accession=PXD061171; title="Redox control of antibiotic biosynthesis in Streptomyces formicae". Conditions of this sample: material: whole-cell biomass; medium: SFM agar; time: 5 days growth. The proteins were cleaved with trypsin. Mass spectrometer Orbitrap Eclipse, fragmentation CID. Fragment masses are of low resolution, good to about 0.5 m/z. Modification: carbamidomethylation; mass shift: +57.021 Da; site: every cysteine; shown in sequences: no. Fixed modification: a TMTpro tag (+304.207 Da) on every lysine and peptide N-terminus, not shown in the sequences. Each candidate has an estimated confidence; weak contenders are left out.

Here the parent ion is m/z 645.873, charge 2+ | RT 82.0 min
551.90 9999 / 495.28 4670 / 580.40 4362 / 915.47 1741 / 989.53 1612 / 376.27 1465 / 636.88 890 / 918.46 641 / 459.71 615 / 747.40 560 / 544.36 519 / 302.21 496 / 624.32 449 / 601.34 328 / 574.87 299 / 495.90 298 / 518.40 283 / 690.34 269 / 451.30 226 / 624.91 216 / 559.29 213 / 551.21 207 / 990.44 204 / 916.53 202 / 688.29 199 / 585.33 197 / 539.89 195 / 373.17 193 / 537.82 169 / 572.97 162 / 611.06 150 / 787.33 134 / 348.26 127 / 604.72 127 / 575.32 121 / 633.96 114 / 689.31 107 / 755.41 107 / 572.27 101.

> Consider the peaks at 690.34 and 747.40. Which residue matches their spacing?
gap=57.06; residue=glycine (G); residue mass=57.02

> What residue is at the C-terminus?
Leucine or isoleucine, L/I.

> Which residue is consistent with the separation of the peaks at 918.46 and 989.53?
The residue matching the gap of 71.07 is alanine (A), residue mass 71.04.

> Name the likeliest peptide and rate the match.
1. APAGPGYAIGL (confidence 99%)

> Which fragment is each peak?
302.21 = y3; 348.26 = a1; 376.27 = b1; 544.36 = b3; 601.34 = b4; 636.88 = parent-18^2+; 690.34 = y7; 747.40 = y8; 755.41 = b6; 915.47 = y10; 916.53 = y10 isotope; 918.46 = b7; 989.53 = b8; 990.44 = b8 isotope

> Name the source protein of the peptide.
LPXTG cell wall anchor domain-containing protein (KY5_4870c, A0A291QE93), residues 232 to 242.